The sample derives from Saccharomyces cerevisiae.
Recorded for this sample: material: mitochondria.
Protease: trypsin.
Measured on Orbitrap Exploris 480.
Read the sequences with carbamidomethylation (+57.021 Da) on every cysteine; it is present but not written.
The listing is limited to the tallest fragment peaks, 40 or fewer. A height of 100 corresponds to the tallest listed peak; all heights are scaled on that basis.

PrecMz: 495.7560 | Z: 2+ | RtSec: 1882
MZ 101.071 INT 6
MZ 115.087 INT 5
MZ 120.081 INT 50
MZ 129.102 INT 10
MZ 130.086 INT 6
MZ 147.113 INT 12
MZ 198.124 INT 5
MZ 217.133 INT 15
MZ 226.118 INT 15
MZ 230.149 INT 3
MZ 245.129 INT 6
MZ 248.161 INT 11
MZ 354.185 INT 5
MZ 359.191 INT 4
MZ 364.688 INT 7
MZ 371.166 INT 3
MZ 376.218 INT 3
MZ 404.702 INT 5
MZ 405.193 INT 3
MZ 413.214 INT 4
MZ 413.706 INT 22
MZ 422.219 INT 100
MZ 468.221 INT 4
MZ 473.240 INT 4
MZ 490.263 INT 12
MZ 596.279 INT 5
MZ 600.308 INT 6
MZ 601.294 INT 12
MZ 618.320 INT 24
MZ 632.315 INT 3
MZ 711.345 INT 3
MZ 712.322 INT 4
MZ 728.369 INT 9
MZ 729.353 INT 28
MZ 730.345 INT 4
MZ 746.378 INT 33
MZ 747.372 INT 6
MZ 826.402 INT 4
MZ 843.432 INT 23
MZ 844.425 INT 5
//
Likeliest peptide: FPQQNQTK
Reliability: high
PTMs: none; Elemental formula: C43H67N13O14; Share of listed intensity explained: 91%; Cleavages seen: 7 of 7; Stretches of unproven order: none
Peaks accounted for: 101.071 is immonium Q, 120.081 is immonium F, 129.102 is y1-H2O, 130.086 is y1-NH3, 147.113 is y1, 198.124 is internal-PQ-CO, 217.133 is a2, 226.118 is internal-PQ, 230.149 is y2-H2O, 245.129 is b2, 248.161 is y2, 359.191 is y3-NH3, 364.688 is y6-H2O++, 371.166 is internal-QQN, 376.218 is y3, 413.214 is y7-H2O++, 413.706 is y7-NH3++, 422.219 is y7++, 468.221 is internal-PQQN, 473.240 is y4-NH3, 490.263 is y4, 596.279 is internal-PQQNQ, 600.308 is y5-H2O, 601.294 is y5-NH3, 618.320 is y5, 728.369 is y6-H2O, 729.353 is y6-NH3, 746.378 is y6, 826.402 is y7-NH3, 843.432 is y7